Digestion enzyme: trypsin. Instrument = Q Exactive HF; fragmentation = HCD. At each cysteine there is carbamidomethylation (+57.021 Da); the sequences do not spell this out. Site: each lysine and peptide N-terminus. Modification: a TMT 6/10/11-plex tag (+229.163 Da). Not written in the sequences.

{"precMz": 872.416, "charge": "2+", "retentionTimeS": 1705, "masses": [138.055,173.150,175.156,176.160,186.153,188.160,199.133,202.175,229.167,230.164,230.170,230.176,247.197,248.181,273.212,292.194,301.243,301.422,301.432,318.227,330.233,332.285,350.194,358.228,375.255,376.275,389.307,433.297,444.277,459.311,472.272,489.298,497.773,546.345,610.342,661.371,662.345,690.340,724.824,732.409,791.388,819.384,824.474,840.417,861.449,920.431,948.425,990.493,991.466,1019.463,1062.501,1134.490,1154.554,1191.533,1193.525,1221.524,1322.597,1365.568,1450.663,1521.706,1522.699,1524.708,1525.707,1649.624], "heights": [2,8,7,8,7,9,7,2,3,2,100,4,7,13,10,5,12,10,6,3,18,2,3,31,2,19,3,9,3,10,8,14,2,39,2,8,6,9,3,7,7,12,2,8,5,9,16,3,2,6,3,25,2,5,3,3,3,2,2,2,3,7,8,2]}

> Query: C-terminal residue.
The residue is lysine (K).

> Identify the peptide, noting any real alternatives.
QNW(+31.99)EEADSM(+15.99)K
Posterior probability: 90%
Next best: none

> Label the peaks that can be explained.
y1	376.275
y3	610.342
b1	358.228
b2	472.272
b3	690.340
b4	819.384
b5	948.425
b6	1019.463
b7	1134.490
b8	1221.524
y2-CH4SO	459.311
y3-CH4SO	546.345
y4-CH4SO	661.371
y5-CH4SO	732.409
y6-CH4SO	861.449
y7-CH4SO	990.493
y9-CH4SO	1322.597
a1	330.233
a2	444.277
a3	662.345
a4	791.388
a5	920.431
a6	991.466
a8	1193.525
precursor-CH4SO++	840.417
whole tag	230.170

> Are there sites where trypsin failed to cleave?
No missed sites.

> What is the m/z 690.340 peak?
At m/z 690.340 the ion is b3, which denotes the first 3 residues (QNW), charge 1+.

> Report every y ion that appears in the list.
y1 and y3.